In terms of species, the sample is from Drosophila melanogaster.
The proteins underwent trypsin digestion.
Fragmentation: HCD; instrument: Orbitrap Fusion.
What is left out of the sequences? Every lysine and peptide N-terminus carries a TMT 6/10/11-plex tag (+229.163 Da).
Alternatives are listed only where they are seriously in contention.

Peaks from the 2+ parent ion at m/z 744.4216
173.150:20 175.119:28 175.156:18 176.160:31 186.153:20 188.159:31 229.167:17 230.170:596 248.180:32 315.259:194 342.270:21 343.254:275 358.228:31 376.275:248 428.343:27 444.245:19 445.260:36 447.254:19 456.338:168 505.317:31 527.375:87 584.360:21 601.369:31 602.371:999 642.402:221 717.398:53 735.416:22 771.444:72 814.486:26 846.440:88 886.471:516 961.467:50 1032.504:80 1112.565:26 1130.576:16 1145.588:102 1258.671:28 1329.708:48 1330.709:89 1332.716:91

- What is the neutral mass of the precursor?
  By the relation M = (m/z − 1.00728) × 2, M is 1486.829 Da.

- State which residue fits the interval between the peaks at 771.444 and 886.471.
  Subtraction gives 115.027, which matches the residue mass of aspartate (D) (115.027).

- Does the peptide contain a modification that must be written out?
  No, there is none to report.

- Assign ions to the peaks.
  376.275 -> y1; 505.317 -> y2; 602.371 -> y3; 717.398 -> y4; 846.440 -> y5; 961.467 -> y6; 1032.504 -> y7; 1145.588 -> y8; 343.254 -> b1; 456.338 -> b2; 527.375 -> b3; 642.402 -> b4; 771.444 -> b5; 886.471 -> b6; 1112.565 -> b8; 584.360 -> y3-H2O; 315.259 -> a1; 428.343 -> a2; 735.416 -> prec-H2O++; 230.170 -> cleaved tag

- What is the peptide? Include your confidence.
  ILADEDPEK
Match confidence: very high
Alternatives: none in contention

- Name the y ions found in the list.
  y1, y2, y3, y4, y5, y6, y7 and y8.

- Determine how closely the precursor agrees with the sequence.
  The expected m/z is 744.4215, making the error +0.1 ppm.

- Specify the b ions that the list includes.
  b1, b2, b3, b4, b5, b6 and b8.